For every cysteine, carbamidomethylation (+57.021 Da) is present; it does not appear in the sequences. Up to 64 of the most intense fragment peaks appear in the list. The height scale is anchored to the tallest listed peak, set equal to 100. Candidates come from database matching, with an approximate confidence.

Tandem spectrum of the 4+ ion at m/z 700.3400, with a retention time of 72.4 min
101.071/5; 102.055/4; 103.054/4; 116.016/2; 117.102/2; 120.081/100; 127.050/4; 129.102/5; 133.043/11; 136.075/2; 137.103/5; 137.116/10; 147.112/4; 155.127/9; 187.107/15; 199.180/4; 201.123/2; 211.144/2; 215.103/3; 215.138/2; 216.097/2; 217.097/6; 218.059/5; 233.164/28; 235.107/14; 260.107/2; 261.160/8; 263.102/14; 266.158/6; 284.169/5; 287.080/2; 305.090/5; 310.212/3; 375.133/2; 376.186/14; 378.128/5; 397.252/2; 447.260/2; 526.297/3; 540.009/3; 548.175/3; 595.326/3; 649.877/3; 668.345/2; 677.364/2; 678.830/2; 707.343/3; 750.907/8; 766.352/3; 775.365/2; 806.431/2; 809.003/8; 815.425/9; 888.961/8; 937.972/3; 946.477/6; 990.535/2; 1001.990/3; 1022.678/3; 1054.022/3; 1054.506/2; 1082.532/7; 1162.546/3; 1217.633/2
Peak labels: 155.13 is y1 +K[Label:13C(6)15N(2)]; 284.17 is y2 +E; 397.25 is y3 +I; 526.30 is y4 +E; 649.88 is y10^2; 750.91 is y12^2 +SD; 815.43 is y13^2 +E; 888.96 is y14^2 +F; 946.48 is y15^2 +D; 1054.02 is y17^2 +SQ; 1082.53 is y18^2 +G; 1162.55 is y19^2 +C; 775.37 is y19^3; 261.16 is b2 +LF; 376.19 is b3 +D; 137.12 is y1-H2O; 266.16 is y2-H2O; 806.43 is y13-H2O^2; 1001.99 is y16-NH3^2; 233.16 is a2; 187.11 is internal DV-CO; 215.10 is internal DV; 216.10 is internal SQ; 218.06 is internal CG; 235.11 is internal FD-CO; 260.11 is internal VC; 263.10 is internal FD; 287.08 is internal CGS-H2O; 305.09 is internal CGS; 375.13 is internal DVC; 101.07 is immonium Q; 102.06 is immonium E; 120.08 is immonium F; 133.04 is immonium C(cam)
Best candidate: LFDVCGSQDFESDLDR[Label:13C(6)15N(4)]LK[Label:13C(6)15N(2)]EEIEK[Label:13C(6)15N(2)]
How sure: confident
Molecular formula: C101[13C]18H186N22[15N]8O44S
Theoretical neutral mass: 2797.3327 Da
Mass error: -0.6 ppm
Matched intensity: 77%
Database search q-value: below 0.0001
Protein match: DNA repair protein RAD50 (RAD50, Q92878)
Protein's organism: Homo sapiens
Precursor neutral mass: 2797.331 Da
Order not shown by the fragments: L1-F2, S7-Q8, S12-D13, L14-E19

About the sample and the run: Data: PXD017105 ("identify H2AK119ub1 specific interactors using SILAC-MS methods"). The sample originates from Homo sapiens. Conditions of this sample: strain: HEK293T; material: nuclear extract pull-down; extract: mononucleosome pull-down, in-gel digest; bait: H2AK119ub1 mononucleosome and unmodified H2A mononucleosome mixed. Protein digestion was performed with trypsin. Mass spectrometer Q Exactive, fragmentation HCD.